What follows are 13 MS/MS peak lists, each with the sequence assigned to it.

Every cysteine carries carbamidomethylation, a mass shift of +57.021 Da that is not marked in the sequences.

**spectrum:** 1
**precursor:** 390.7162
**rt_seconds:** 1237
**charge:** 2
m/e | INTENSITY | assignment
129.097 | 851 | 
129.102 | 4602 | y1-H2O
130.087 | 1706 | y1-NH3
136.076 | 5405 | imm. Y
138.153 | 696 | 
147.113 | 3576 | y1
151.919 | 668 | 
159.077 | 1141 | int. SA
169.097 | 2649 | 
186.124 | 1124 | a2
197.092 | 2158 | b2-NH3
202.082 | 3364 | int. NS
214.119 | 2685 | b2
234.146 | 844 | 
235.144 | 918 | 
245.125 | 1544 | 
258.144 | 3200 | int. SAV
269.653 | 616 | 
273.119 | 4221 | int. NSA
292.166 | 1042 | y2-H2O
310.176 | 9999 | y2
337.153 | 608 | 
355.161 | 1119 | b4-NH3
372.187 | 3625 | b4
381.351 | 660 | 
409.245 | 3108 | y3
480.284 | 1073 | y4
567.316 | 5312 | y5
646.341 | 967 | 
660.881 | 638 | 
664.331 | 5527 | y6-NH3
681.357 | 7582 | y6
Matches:
1) VNSAVYK (prob. 99%)

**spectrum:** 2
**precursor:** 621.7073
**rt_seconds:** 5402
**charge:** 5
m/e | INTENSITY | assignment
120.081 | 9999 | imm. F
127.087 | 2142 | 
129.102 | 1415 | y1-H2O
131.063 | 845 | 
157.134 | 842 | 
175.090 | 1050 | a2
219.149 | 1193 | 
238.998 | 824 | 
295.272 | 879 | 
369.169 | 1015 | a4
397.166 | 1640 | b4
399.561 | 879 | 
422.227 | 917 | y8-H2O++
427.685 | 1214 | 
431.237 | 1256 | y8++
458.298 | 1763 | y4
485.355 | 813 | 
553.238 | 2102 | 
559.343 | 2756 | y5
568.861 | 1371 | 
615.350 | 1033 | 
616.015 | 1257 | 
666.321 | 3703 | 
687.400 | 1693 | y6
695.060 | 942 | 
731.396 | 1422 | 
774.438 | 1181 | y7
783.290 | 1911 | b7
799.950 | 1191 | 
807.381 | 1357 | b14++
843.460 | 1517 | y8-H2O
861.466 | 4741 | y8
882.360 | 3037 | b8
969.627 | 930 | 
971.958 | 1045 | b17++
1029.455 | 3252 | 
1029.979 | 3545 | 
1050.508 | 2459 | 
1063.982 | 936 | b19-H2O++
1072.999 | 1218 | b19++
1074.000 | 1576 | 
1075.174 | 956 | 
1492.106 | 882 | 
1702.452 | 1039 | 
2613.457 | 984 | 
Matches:
1) AMGHPCEVFVIDTRTIDDSVSSQTPTLK (prob. 90%)

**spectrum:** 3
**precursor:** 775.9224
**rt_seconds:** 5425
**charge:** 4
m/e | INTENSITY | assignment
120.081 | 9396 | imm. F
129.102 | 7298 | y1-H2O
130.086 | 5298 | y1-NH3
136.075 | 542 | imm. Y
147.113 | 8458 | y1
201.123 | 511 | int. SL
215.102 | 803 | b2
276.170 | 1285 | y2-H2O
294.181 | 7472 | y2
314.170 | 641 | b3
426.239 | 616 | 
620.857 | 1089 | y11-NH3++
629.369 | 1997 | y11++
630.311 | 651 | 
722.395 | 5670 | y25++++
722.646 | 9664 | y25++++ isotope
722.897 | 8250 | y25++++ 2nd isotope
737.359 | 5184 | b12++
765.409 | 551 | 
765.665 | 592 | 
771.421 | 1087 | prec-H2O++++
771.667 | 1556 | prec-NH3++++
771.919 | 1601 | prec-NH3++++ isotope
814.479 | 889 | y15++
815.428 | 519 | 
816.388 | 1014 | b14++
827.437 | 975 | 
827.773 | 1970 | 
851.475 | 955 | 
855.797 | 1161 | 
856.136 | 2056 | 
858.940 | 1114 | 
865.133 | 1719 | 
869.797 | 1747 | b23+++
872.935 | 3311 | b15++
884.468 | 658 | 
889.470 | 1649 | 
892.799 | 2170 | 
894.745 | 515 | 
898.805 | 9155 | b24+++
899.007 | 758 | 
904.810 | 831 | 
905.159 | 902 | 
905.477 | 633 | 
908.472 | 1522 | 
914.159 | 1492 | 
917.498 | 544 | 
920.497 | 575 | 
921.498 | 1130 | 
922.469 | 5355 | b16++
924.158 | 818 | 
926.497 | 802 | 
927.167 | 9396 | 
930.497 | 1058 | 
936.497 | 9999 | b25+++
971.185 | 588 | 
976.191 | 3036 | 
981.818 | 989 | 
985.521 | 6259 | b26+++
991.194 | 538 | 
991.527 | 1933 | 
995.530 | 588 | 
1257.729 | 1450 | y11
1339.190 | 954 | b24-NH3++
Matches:
1) VDVYYYRGVRSDASLVPPIRQTASIFK (prob. 90%)

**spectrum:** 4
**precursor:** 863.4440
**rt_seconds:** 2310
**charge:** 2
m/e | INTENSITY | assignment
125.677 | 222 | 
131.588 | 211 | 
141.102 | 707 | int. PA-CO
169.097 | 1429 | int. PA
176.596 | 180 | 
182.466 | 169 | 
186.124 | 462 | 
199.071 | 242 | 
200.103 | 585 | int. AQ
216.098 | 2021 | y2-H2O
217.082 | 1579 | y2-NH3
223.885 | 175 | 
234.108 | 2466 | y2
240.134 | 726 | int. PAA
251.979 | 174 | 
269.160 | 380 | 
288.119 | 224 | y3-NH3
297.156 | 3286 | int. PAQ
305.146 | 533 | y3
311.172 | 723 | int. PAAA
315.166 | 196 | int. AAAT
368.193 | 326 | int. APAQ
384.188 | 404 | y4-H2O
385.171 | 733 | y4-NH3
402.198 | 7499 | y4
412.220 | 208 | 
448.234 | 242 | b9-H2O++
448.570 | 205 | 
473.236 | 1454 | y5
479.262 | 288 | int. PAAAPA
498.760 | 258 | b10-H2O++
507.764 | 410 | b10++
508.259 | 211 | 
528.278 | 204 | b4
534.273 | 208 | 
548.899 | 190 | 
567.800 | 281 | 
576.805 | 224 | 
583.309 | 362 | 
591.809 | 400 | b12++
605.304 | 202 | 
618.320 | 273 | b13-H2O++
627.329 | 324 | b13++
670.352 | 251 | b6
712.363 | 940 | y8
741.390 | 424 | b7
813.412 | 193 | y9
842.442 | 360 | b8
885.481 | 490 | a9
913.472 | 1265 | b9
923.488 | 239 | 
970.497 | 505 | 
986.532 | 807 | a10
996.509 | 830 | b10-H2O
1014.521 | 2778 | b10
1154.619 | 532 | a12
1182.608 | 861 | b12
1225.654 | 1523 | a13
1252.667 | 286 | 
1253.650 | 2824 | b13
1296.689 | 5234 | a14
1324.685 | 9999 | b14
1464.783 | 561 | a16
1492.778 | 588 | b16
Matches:
1) IREEAAATATPAAAPAQS (prob. 99%)

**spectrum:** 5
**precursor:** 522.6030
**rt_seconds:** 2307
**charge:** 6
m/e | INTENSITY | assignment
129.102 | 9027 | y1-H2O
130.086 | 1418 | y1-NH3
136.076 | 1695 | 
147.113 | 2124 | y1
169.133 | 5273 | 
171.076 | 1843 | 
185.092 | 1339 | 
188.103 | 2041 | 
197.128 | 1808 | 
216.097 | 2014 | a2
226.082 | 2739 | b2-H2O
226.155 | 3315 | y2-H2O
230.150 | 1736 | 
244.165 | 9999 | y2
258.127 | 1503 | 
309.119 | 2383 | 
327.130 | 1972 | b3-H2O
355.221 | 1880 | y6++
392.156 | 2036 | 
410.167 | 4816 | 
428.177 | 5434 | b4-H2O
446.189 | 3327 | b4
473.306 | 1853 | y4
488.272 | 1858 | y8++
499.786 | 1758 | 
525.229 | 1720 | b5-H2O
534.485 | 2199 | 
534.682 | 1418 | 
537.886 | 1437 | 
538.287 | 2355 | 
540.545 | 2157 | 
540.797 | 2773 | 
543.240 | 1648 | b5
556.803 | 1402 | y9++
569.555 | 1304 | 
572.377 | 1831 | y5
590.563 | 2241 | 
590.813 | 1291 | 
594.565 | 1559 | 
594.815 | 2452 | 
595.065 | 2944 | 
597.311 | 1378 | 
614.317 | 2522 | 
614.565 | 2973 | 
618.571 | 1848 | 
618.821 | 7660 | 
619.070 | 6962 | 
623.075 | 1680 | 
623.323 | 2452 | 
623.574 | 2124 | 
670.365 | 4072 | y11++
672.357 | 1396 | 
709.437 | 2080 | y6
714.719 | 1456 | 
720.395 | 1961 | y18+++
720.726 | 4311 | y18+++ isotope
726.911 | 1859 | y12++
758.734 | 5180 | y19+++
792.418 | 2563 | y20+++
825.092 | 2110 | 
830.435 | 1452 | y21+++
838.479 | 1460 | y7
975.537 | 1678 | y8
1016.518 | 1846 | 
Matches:
1) ENTTPVNTDGQRVEHINIHHEHVTKPK (prob. 99%)

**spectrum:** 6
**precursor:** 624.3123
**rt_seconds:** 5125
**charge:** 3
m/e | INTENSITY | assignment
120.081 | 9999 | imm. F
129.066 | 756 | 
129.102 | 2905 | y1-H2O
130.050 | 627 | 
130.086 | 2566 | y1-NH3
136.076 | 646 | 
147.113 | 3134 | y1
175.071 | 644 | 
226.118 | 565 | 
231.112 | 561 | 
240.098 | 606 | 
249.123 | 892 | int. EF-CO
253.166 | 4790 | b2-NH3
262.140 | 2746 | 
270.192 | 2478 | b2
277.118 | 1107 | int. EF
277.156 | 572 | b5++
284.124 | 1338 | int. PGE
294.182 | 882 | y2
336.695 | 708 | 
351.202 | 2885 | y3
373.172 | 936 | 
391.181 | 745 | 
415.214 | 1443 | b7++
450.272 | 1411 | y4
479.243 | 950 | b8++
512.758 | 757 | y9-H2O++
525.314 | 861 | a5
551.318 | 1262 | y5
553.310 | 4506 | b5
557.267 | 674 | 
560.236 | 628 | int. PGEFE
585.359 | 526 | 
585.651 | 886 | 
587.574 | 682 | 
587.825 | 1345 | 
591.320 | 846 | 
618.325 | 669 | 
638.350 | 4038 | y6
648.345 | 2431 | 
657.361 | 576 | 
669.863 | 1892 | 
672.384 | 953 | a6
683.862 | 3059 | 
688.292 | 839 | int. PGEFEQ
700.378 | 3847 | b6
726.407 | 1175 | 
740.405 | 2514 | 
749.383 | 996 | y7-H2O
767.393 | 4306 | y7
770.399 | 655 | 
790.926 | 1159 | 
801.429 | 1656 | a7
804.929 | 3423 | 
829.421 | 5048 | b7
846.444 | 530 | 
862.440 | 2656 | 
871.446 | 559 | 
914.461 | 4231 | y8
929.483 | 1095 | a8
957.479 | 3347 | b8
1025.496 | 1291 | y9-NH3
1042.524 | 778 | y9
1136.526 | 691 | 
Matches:
1) LRPGEFEQFESTVGFK (prob. 90%)

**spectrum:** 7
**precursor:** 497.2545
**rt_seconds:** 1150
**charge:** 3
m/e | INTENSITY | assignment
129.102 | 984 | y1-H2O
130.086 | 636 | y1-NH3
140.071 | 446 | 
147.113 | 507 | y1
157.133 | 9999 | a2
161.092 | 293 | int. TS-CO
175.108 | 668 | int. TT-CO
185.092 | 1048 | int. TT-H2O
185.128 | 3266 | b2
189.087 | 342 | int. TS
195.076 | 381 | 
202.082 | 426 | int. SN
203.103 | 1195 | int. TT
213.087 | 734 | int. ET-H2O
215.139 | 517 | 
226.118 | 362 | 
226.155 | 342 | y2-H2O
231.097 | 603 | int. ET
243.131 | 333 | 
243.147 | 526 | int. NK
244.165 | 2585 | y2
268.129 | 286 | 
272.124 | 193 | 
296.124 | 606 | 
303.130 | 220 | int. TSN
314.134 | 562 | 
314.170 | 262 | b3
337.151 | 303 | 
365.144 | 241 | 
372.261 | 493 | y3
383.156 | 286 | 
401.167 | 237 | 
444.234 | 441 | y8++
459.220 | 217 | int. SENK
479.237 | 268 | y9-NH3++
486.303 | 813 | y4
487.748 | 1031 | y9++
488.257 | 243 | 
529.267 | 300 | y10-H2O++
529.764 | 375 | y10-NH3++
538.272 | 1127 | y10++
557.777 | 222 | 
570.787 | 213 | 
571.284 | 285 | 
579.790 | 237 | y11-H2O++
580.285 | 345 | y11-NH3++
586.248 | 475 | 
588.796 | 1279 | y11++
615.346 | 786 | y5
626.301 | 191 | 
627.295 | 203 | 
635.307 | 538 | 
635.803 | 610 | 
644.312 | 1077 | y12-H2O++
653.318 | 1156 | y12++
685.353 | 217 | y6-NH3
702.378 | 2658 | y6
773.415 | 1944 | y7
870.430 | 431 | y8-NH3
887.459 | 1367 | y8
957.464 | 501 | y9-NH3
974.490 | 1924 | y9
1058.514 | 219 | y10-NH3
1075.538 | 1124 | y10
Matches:
1) ALETTSNASENKPK (prob. 99%)

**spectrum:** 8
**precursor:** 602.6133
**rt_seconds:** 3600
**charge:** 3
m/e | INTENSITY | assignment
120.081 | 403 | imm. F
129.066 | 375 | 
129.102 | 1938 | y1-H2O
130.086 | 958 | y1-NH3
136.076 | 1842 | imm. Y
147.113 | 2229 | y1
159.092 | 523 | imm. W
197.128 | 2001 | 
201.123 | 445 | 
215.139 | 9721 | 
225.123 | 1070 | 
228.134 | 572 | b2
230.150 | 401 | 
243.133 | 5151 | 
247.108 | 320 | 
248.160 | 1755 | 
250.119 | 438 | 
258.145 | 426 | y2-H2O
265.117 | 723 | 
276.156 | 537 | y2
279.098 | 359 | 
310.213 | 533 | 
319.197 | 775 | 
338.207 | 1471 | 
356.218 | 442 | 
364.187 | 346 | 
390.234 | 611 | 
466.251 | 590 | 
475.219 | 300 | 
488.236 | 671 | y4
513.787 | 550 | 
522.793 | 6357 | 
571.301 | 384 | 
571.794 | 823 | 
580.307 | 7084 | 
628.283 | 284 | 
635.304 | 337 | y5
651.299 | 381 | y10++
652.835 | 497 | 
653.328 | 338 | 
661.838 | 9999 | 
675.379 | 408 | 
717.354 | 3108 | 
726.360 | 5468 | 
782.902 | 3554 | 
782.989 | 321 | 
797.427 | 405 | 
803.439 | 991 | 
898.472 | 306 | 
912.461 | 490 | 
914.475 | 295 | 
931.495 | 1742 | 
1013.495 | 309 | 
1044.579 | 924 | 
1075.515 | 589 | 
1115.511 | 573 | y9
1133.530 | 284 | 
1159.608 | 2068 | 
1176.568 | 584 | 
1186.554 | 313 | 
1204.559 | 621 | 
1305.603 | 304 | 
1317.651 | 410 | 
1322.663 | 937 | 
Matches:
1) VQNYWTNQHFPDEK (prob. 90%)

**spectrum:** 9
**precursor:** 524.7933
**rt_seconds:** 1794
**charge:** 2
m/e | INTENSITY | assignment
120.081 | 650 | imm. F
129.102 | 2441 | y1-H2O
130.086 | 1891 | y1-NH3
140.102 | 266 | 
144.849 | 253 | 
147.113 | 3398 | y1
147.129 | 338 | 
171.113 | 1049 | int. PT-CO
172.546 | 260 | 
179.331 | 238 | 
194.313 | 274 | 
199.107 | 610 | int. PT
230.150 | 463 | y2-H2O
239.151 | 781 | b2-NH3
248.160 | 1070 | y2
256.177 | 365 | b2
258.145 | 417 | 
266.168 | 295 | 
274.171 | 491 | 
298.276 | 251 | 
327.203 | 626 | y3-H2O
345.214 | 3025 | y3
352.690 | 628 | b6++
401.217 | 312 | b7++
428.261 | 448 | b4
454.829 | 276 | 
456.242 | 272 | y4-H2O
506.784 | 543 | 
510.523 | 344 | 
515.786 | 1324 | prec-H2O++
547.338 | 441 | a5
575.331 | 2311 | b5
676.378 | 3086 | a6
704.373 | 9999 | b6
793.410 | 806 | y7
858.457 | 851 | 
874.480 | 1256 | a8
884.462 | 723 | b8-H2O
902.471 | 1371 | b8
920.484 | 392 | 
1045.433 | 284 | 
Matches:
1) VRTAFEPTK (prob. 99%)

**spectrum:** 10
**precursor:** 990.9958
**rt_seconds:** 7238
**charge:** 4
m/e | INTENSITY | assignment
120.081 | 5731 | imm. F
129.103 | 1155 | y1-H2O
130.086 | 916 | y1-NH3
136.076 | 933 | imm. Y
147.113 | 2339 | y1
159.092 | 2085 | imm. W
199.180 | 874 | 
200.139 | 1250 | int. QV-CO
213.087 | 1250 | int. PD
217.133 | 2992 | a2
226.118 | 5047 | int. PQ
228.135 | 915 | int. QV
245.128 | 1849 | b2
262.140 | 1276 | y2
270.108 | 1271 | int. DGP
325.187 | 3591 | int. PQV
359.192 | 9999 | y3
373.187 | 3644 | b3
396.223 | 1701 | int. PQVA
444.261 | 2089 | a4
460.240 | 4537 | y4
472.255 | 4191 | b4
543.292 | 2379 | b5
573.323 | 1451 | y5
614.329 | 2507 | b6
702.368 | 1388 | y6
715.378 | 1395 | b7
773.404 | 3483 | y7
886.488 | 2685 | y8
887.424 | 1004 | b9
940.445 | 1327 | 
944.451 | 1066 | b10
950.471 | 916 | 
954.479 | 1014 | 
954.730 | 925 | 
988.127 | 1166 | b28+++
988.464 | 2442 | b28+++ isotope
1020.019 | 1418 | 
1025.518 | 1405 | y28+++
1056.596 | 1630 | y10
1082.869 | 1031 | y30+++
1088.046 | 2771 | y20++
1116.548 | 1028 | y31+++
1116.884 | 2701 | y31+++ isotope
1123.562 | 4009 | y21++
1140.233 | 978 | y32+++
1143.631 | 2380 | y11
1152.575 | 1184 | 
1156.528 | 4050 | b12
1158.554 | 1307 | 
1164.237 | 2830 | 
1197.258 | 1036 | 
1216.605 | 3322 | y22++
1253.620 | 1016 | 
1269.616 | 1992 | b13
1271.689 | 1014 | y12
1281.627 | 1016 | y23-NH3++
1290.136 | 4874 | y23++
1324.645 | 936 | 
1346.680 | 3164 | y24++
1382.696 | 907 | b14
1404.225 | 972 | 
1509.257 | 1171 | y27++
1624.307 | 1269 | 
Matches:
1) FPQVAATGDGPDIIFWAHDRFGGYAQSGLLAEITPDK (prob. 85%)
2) PFQVAATGDGPDIIFWAHDRFGGYAQSGLLAEITPDK (prob. 15%)
The order of two neighbouring residues is in doubt.

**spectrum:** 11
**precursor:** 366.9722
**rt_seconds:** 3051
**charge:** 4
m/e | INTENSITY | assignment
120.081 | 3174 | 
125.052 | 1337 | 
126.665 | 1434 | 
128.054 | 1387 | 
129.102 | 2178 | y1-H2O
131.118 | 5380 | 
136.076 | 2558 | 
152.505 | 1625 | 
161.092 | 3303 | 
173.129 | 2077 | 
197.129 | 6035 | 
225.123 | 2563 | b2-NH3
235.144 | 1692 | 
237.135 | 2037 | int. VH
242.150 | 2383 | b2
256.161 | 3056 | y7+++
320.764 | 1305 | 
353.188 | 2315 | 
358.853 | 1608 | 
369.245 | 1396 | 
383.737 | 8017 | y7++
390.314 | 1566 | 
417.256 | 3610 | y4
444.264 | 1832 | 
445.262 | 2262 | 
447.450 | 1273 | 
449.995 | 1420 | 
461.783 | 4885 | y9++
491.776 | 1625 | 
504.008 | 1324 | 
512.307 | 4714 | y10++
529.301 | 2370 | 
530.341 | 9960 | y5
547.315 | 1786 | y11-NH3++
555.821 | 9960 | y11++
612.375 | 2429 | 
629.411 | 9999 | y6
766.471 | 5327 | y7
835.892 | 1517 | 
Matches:
1) IQLSTGVHVIGRGK (prob. 99%)

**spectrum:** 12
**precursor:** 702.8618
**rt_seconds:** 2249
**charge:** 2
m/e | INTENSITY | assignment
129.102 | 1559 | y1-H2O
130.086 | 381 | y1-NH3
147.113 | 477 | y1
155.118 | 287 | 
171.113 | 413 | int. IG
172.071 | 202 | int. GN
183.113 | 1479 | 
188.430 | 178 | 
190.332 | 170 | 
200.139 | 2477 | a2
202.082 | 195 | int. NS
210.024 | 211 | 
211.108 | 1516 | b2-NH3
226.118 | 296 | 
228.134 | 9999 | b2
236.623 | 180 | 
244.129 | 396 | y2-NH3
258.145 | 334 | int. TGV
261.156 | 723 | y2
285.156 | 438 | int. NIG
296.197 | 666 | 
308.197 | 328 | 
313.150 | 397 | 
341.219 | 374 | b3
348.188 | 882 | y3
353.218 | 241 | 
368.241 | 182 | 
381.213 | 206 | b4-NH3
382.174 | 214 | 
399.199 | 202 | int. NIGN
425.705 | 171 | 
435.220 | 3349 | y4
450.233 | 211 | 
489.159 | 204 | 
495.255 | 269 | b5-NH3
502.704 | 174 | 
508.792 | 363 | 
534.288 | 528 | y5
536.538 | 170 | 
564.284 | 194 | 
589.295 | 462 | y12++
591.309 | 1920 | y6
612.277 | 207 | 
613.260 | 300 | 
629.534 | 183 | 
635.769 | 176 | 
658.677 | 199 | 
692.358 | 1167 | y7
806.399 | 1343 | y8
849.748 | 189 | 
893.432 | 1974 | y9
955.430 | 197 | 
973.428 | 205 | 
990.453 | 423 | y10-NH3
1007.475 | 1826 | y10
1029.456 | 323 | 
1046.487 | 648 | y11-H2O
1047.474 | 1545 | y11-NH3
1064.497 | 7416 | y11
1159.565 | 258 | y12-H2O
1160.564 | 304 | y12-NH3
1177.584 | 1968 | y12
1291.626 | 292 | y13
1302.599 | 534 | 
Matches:
1) LNIGNSNTGVSSNK (prob. 90%)

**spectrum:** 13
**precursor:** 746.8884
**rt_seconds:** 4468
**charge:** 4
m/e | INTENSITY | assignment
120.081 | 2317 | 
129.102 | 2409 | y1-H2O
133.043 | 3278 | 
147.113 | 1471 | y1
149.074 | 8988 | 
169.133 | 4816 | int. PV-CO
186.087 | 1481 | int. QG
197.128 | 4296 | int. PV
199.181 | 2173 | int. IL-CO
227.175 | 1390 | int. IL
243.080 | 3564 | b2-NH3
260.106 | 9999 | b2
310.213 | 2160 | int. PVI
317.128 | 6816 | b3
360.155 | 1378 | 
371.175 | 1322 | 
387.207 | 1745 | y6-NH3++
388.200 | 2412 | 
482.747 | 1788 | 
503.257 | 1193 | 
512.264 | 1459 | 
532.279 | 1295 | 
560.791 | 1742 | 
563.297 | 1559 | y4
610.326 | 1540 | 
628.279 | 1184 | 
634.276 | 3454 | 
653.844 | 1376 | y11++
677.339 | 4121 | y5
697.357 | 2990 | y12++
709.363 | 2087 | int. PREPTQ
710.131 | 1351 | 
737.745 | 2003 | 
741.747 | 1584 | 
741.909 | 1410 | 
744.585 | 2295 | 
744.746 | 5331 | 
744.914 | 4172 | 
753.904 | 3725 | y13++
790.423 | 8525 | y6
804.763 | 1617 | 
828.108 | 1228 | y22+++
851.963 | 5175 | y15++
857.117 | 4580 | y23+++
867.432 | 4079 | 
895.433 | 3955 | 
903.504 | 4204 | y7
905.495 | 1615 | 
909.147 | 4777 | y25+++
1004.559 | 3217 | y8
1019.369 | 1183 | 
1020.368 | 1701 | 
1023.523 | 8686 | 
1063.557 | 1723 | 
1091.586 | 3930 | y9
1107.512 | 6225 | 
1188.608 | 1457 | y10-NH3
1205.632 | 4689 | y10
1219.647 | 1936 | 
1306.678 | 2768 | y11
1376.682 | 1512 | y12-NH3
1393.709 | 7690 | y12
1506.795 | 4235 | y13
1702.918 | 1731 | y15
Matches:
1) MQGVSAPREPTQPVISTNSTILNMREK (prob. 99%)

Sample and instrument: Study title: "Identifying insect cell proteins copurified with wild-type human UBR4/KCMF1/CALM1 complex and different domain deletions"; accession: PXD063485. The material is from Trichoplusia ni. Sample details: strain: High Five cells; material: purified recombinant human UBR4/KCMF1/CALM1 complex with copurified insect proteins; extract: HisTrap affinity and size-exclusion purification. Digestion protease: trypsin. MS/MS on Orbitrap Exploris 480, fragmentation by HCD.